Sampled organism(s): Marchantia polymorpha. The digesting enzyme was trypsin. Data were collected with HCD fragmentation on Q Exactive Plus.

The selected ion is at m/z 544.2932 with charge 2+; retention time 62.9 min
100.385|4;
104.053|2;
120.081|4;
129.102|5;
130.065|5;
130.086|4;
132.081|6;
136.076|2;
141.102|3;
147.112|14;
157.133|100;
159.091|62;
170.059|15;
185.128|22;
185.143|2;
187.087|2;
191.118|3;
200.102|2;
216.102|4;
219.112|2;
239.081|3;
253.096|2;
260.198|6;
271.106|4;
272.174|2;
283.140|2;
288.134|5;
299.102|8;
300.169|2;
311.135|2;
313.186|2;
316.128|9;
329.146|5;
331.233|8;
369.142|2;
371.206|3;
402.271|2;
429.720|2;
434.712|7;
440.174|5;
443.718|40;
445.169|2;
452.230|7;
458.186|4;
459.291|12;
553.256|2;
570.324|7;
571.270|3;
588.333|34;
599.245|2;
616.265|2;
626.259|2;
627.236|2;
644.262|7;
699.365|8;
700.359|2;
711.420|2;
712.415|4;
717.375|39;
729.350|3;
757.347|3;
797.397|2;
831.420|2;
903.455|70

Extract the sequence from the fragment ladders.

Precursor m/z 544.2932, charge 2+, neutral mass 1086.572 Da.

The y series is read from the C-terminus and starts from water plus a proton (19.018):
y1 147.112: +128.094 = K
y2 260.198: +113.086 = L/I
y3 331.233: +71.035 = A
y4 402.271: +71.038 = A
y5 459.291: +57.020 = G
y6 588.333: +129.042 = E
y7 717.375: +129.042 = E
y8 903.455: +186.080 = W
The gap from the last y ion to the whole peptide (MH+) is 184.12, which corresponds to a mass that would fit A + L/I

b series, N-terminal residue first, counted from a proton (1.007):
b2 185.128: +184.121 = a mass that would fit A + L/I
b3 371.206: +186.078 = W
b ion 757.347: +386.141 = an unresolved gap
Remainder from the last b ion to MH+ minus water: 312.22 = tentatively R + R

Result: <184.121>WEEGAALK, incomplete where a mass is shown. L is written for L/I.

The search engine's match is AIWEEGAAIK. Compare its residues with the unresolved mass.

AI weighs 184.121, for the gap of 184.121.
The peptide's calculated mass is 1086.571 Da.

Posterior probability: 99%
Interpreted peaks: 129.102 [y1-H2O] | 130.086 [y1-NH3] | 147.112 [y1] | 157.133 [a2] | 159.091 [imm(W)] | 185.128 [b2] | 200.102 [int GAA] | 260.198 [y2] | 272.174 [int IW-CO] | 288.134 [int WE-CO] | 300.169 [int IW] | 313.186 [int GAAI] | 316.128 [int WE] | 329.146 [int EGAA] | 331.233 [y3] | 371.206 [b3] | 402.271 [y4] | 443.718 [y8-NH3^2] | 445.169 [int WEE] | 452.230 [y8^2] | 459.291 [y5] | 570.324 [y6-H2O] | 588.333 [y6] | 699.365 [y7-H2O] | 717.375 [y7] | 729.350 [a7] | 757.347 [b7] | 903.455 [y8]